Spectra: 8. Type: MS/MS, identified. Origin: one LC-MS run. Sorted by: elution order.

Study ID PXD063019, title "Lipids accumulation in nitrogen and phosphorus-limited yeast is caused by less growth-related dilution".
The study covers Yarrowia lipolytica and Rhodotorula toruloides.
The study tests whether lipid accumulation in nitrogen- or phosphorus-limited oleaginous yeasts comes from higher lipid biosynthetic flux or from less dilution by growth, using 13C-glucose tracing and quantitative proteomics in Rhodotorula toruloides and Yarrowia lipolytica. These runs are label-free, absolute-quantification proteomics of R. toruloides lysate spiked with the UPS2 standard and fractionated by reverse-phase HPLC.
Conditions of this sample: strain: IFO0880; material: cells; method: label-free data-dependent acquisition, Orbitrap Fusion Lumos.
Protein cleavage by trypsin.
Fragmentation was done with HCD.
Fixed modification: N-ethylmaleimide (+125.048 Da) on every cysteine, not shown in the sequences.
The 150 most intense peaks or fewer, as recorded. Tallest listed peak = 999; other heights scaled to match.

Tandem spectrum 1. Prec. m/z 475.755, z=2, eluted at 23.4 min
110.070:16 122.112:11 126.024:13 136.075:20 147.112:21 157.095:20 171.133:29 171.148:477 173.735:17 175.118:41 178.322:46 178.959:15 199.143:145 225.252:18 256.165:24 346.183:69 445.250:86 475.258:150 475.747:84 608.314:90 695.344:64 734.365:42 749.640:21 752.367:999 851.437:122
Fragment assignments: {"175.118": "y1", "346.183": "y3", "445.250": "y4", "608.314": "y5", "695.344": "y6", "752.367": "y7", "851.437": "y8", "199.143": "b2", "256.165": "b3", "171.148": "a2", "157.095": "internal VG", "136.075": "Y immonium"}
Peptide: VVGSYVGNR - 0.99

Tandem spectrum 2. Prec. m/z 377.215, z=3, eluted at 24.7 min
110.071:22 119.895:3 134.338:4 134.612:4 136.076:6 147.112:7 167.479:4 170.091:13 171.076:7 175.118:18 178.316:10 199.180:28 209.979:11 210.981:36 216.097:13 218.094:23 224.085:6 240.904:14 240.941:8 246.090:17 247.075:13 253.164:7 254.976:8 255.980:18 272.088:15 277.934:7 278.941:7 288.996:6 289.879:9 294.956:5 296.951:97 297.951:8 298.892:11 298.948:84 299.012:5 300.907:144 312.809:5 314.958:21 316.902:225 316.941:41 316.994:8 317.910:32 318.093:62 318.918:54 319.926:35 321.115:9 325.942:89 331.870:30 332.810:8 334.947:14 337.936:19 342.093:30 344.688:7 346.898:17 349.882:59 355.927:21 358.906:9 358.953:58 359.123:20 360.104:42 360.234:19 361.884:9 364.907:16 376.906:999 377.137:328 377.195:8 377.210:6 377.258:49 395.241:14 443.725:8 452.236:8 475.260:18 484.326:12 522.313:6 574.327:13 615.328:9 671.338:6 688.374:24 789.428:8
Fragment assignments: {"175.118": "y1", "360.234": "y3", "475.260": "y4", "574.327": "y5", "688.374": "y6", "344.688": "y6²⁺", "789.428": "y7", "452.236": "y8²⁺", "671.338": "y6-NH3", "443.725": "y8-NH3²⁺", "199.180": "a2"}
Peptide: LLNTNVDGKR - 0.90

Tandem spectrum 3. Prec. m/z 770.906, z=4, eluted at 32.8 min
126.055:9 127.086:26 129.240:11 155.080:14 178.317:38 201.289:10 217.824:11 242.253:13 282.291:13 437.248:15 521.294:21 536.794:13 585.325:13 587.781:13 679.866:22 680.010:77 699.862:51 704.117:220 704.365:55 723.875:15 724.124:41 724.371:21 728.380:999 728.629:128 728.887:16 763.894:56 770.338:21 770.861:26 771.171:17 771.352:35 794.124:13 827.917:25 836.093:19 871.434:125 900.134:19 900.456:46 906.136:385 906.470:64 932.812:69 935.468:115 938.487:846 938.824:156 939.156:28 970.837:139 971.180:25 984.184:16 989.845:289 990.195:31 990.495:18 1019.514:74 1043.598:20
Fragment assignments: {"699.862": "y12²⁺", "763.894": "y13²⁺", "827.917": "y14²⁺", "871.434": "y15²⁺", "935.468": "y16²⁺", "1019.514": "y18²⁺", "680.010": "y18³⁺", "836.093": "y22³⁺", "906.136": "y24³⁺", "938.487": "y25³⁺", "704.117": "y25⁴⁺", "970.837": "y26³⁺", "728.380": "y26⁴⁺", "989.845": "y27³⁺", "1043.598": "b10", "127.086": "internal GP-CO", "155.080": "internal GP", "704.365": "y25⁴⁺ isotope", "728.629": "y26⁴⁺ isotope", "728.887": "y26⁴⁺ 2nd isotope", "906.470": "y24³⁺ isotope", "938.824": "y25³⁺ isotope", "939.156": "y25³⁺ 2nd isotope", "971.180": "y26³⁺ isotope"}
Peptide: IGPPPIRPSQPAQSQQQQQQRPQSTAAR - 0.90

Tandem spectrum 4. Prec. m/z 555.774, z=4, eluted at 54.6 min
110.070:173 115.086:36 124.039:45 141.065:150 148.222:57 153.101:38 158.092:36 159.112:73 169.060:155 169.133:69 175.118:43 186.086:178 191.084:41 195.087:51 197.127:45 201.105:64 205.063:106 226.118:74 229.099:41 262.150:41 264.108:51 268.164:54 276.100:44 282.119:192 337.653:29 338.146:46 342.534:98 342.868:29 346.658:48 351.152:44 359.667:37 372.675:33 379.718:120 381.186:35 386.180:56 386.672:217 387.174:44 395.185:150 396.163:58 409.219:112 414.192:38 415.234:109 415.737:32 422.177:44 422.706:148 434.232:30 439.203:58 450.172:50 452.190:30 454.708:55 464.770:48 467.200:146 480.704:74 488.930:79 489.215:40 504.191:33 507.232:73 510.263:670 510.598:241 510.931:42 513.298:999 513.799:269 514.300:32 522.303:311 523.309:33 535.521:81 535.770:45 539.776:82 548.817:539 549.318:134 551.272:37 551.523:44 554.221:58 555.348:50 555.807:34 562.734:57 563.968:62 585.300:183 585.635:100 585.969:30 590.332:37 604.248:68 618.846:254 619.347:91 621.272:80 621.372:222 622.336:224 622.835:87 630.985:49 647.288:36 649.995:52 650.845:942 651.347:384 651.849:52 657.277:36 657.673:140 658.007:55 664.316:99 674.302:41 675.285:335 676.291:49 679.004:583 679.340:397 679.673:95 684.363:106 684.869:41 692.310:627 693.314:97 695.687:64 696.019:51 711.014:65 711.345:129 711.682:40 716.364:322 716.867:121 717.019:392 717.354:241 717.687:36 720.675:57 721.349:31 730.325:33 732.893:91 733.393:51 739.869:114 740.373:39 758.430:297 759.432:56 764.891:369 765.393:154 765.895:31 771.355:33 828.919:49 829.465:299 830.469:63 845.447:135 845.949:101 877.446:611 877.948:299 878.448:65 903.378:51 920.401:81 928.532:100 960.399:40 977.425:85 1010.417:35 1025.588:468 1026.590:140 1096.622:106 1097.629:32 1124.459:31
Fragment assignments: {"175.118": "y1", "262.150": "y2", "409.219": "y3", "522.303": "y4", "621.372": "y5", "758.430": "y6", "379.718": "y6²⁺", "829.465": "y7", "415.234": "y7²⁺", "928.532": "y8", "464.770": "y8²⁺", "1025.588": "y9", "513.298": "y9²⁺", "342.534": "y9³⁺", "1096.622": "y10", "548.817": "y10²⁺", "622.336": "y11²⁺", "650.845": "y12²⁺", "434.232": "y12³⁺", "716.364": "y13²⁺", "764.891": "y14²⁺", "510.263": "y14³⁺", "828.919": "y16²⁺", "877.446": "y17²⁺", "585.300": "y17³⁺", "630.985": "y18³⁺", "649.995": "y19³⁺", "679.004": "y20³⁺", "717.019": "y21³⁺", "186.086": "b2", "467.200": "b5", "621.272": "b7", "692.310": "b8", "346.658": "b8²⁺", "395.185": "b9²⁺", "920.401": "b10", "977.425": "b11", "489.215": "b11²⁺", "1124.459": "b12", "562.734": "b12²⁺", "590.332": "y11-CH4SO²⁺", "618.846": "y12-CH4SO²⁺", "684.363": "y13-CH4SO²⁺", "732.893": "y14-CH4SO²⁺", "845.447": "y17-CH4SO²⁺", "169.060": "b2-NH3", "450.172": "b5-NH3", "604.248": "b7-NH3", "674.302": "b8-H2O", "675.285": "b8-NH3", "337.653": "b8-H2O²⁺", "338.146": "b8-NH3²⁺", "771.355": "b9-H2O", "386.180": "b9-H2O²⁺", "386.672": "b9-NH3²⁺", "903.378": "b10-NH3", "452.190": "b10-NH3²⁺", "960.399": "b11-NH3", "480.704": "b11-NH3²⁺", "158.092": "a2", "439.203": "a5", "664.316": "a8", "539.776": "precursor-CH4SO⁴⁺", "551.272": "precursor-H2O⁴⁺", "551.523": "precursor-NH3⁴⁺", "169.133": "internal PV-CO", "195.087": "internal GH", "197.127": "internal PV", "201.105": "internal PM-CO", "205.063": "internal GM(+15.99)", "226.118": "internal PGA", "229.099": "internal PM", "264.108": "internal SGH-H2O", "268.164": "internal APV", "276.100": "internal GM(+15.99)A", "282.119": "internal SGH", "396.163": "internal NSGH", "504.191": "internal PMGM(+15.99)A", "110.070": "H immonium", "342.868": "y9³⁺ isotope", "387.174": "b9-NH3²⁺ isotope", "415.737": "y7²⁺ isotope", "510.598": "y14³⁺ isotope", "510.931": "y14³⁺ 2nd isotope", "513.799": "y9²⁺ isotope", "514.300": "y9²⁺ 2nd isotope", "523.309": "y4 isotope", "549.318": "y10²⁺ isotope", "585.635": "y17³⁺ isotope", "585.969": "y17³⁺ 2nd isotope", "619.347": "y12-CH4SO²⁺ isotope", "622.835": "y11²⁺ isotope", "651.347": "y12²⁺ isotope", "651.849": "y12²⁺ 2nd isotope", "676.291": "b8-NH3 isotope", "679.340": "y20³⁺ isotope", "679.673": "y20³⁺ 2nd isotope", "684.869": "y13-CH4SO²⁺ isotope", "693.314": "b8 isotope", "716.867": "y13²⁺ isotope", "717.354": "y21³⁺ isotope", "717.687": "y21³⁺ 2nd isotope", "733.393": "y14-CH4SO²⁺ isotope", "759.432": "y6 isotope", "765.393": "y14²⁺ isotope", "765.895": "y14²⁺ 2nd isotope", "830.469": "y7 isotope", "845.949": "y17-CH4SO²⁺ isotope", "877.948": "y17²⁺ isotope", "878.448": "y17²⁺ 2nd isotope", "1026.590": "y9 isotope", "1097.629": "y10 isotope"}
Peptide: ANSGHPGAPMGM(+15.99)APVAHVLFSR - 0.99

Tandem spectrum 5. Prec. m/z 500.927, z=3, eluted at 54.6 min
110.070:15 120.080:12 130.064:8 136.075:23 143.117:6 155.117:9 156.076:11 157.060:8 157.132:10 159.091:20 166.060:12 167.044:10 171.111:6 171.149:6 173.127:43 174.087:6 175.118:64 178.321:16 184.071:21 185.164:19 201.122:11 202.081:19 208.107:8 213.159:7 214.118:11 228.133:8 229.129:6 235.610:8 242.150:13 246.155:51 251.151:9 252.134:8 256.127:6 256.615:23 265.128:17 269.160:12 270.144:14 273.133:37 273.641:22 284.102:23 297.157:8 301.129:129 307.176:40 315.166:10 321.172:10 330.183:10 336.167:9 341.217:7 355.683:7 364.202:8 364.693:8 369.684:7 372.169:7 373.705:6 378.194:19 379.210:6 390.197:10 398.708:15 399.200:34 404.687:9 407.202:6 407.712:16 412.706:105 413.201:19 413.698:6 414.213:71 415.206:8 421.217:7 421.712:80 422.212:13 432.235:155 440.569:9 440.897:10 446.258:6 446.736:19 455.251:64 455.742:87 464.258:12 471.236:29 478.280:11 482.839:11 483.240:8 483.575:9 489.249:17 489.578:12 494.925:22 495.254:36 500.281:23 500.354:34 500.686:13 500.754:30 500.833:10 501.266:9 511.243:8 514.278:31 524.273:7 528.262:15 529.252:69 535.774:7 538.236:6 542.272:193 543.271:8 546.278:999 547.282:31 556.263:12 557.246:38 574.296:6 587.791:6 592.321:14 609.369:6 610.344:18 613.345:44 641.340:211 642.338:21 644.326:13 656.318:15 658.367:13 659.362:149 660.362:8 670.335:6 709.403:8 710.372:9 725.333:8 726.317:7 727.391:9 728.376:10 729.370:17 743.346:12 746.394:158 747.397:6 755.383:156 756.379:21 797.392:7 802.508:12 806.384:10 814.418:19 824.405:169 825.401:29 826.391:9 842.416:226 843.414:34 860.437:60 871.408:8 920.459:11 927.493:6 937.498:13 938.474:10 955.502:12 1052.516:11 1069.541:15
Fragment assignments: {"175.118": "y1", "246.155": "y2", "432.235": "y3", "546.278": "y4", "273.641": "y4²⁺", "659.362": "y5", "330.183": "y5²⁺", "746.394": "y6", "373.705": "y6²⁺", "860.437": "y7", "301.129": "b2", "414.213": "b3", "471.236": "b4", "542.272": "b5", "641.340": "b6", "321.172": "b6²⁺", "755.383": "b7", "378.194": "b7²⁺", "842.416": "b8", "421.712": "b8²⁺", "955.502": "b9", "1069.541": "b10", "229.129": "y2-NH3", "415.206": "y3-NH3", "208.107": "y3-NH3²⁺", "529.252": "y4-NH3", "265.128": "y4-NH3²⁺", "728.376": "y6-H2O", "729.370": "y6-NH3", "364.693": "y6-H2O²⁺", "535.774": "y10-NH3²⁺", "369.684": "b7-NH3²⁺", "824.405": "b8-H2O", "412.706": "b8-H2O²⁺", "413.201": "b8-NH3²⁺", "937.498": "b9-H2O", "938.474": "b9-NH3", "1052.516": "b10-NH3", "273.133": "a2", "514.278": "a5", "613.345": "a6", "727.391": "a7", "814.418": "a8", "494.925": "precursor-H2O³⁺", "495.254": "precursor-NH3³⁺", "143.117": "internal LG-CO", "171.111": "internal LG", "173.127": "internal SI-CO", "174.087": "internal NS-CO", "184.071": "internal NS-H2O", "201.122": "internal SI", "202.081": "internal NS", "214.118": "internal VN", "228.133": "internal IN", "242.150": "internal LGA", "251.151": "internal HL", "297.157": "internal NSI-H2O", "315.166": "internal NSI", "341.217": "internal LGAV", "372.169": "internal NWA", "379.210": "internal HLGA", "110.070": "H immonium", "136.075": "Y immonium", "159.091": "W immonium", "422.212": "b8²⁺ isotope", "543.271": "b5 isotope", "547.282": "y4 isotope", "642.338": "b6 isotope", "660.362": "y5 isotope", "747.397": "y6 isotope", "825.401": "b8-H2O isotope", "843.414": "b8 isotope"}
Peptide: YHLGAVNSINWAR - 0.99

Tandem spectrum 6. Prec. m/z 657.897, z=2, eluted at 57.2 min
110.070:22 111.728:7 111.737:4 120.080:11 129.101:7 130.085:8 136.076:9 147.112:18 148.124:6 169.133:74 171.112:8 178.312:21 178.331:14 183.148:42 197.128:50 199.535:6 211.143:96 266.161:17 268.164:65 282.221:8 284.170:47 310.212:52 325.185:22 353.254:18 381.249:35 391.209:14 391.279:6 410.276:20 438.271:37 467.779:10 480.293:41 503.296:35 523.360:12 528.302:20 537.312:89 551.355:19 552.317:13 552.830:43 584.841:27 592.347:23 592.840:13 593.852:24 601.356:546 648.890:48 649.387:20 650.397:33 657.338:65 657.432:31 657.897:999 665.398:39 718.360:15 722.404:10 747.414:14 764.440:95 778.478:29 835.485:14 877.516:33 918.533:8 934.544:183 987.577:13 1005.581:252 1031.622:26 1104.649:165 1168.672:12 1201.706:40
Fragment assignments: {"147.112": "y1", "284.170": "y2", "480.293": "y4", "537.312": "y5", "650.397": "y6", "764.440": "y7", "877.516": "y8", "934.544": "y9", "467.779": "y9²⁺", "1005.581": "y10", "503.296": "y10²⁺", "1104.649": "y11", "552.830": "y11²⁺", "1201.706": "y12", "601.356": "y12²⁺", "211.143": "b2", "310.212": "b3", "381.249": "b4", "438.271": "b5", "551.355": "b6", "665.398": "b7", "778.478": "b8", "1031.622": "b11", "1168.672": "b12", "584.841": "b12²⁺", "129.101": "y1-H2O", "130.085": "y1-NH3", "266.161": "y2-H2O", "747.414": "y7-NH3", "592.840": "y12-NH3²⁺", "183.148": "a2", "282.221": "a3", "353.254": "a4", "410.276": "a5", "523.360": "a6", "648.890": "precursor-H2O²⁺", "657.897": "precursor²⁺", "169.133": "internal PV-CO", "171.112": "internal VA", "197.128": "internal PV", "268.164": "internal PVA", "325.185": "internal PVAG", "391.209": "internal GPVH", "552.317": "internal PVAGIN", "110.070": "H immonium", "649.387": "precursor-H2O²⁺ isotope"}
Peptide: IPVAGINIGPVHK - 0.99

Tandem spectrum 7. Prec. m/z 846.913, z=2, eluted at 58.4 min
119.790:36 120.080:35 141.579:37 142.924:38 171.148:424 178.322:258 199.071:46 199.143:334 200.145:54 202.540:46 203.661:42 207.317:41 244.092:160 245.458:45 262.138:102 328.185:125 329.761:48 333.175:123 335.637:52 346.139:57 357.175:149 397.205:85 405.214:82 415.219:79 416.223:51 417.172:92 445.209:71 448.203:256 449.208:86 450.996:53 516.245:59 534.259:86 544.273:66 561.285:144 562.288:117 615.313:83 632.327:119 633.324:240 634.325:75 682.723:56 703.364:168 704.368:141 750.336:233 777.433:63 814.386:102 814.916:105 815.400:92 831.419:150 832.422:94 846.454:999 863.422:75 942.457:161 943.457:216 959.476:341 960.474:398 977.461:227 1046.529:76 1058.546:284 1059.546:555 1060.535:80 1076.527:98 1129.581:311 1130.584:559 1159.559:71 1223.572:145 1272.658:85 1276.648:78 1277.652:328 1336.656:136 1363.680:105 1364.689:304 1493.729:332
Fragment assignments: {"750.336": "y8", "863.422": "y9", "977.461": "y10", "1076.527": "y11", "1223.572": "y12", "1336.656": "y13", "244.092": "b2", "357.175": "b3", "1159.559": "y12-CH4SO", "1272.658": "y13-CH4SO", "814.916": "precursor-CH4SO²⁺"}
Peptide: NEILM(+15.99)VNIGSTSEGGR - 0.90

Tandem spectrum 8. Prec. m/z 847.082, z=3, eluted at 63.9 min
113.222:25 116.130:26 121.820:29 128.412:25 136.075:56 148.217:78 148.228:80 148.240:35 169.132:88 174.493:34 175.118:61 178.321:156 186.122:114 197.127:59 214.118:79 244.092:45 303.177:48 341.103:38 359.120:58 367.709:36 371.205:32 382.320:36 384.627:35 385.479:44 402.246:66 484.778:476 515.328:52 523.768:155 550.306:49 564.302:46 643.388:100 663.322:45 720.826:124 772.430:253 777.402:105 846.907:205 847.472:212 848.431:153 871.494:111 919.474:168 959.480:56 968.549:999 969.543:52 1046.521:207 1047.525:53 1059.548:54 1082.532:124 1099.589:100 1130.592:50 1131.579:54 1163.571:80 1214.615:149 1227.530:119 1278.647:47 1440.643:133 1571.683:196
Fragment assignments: {"175.118": "y1", "303.177": "y2", "402.246": "y3", "515.328": "y4", "643.388": "y5", "772.430": "y6", "871.494": "y7", "968.549": "y8", "484.778": "y8²⁺", "1099.589": "y9", "550.306": "y9²⁺", "1214.615": "y10", "1163.571": "y20²⁺", "214.118": "b2", "777.402": "b7", "919.474": "b9", "1082.532": "b10", "663.322": "b12²⁺", "1440.643": "b13", "720.826": "b13²⁺", "1571.683": "b14", "186.122": "a2", "169.132": "internal PV-CO", "197.127": "internal PV", "244.092": "internal NE", "359.120": "internal NED", "136.075": "Y immonium"}
Peptide: NVAQNHLAAYNEDMPVEQLVQR - 0.99